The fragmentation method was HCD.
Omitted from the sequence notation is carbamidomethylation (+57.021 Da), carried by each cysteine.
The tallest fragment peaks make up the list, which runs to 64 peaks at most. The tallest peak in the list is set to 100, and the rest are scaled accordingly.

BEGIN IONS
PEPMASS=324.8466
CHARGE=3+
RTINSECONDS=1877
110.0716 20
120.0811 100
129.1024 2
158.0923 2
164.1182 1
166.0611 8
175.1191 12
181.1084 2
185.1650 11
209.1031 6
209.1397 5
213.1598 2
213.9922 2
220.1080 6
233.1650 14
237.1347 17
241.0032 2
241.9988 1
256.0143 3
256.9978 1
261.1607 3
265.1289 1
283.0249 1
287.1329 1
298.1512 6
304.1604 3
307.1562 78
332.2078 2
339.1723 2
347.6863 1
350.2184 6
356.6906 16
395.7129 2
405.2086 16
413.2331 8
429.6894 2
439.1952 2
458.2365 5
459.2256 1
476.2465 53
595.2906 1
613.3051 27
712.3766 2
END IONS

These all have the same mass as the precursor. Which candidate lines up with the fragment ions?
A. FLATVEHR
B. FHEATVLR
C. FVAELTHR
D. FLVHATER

D.

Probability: 99%
What each peak is: 175.1191 = y(1) +R | 304.1604 = y(2) +E | 405.2086 = y(3) +T | 476.2465 = y(4) +A | 613.3051 = y(5) +H | 307.1562 = y(5)^2 | 712.3766 = y(6) +V | 356.6906 = y(6)^2 | 413.2331 = y(7)^2 +L | 261.1607 = b(2) +FL | 158.0923 = y(1)-17 | 287.1329 = y(2)-17 | 458.2365 = y(4)-18 | 595.2906 = y(5)-18 | 298.1512 = y(5)-18^2 | 347.6863 = y(6)-18^2 | 233.1650 = a(2) | 181.1084 = int. HA-28 | 185.1650 = int. LV-28 | 209.1031 = int. HA | 209.1397 = int. VH-28 | 213.1598 = int. LV | 237.1347 = int. VH | 350.2184 = int. LVH | 439.1952 = int. HATE | 110.0716 = imm H | 120.0811 = imm F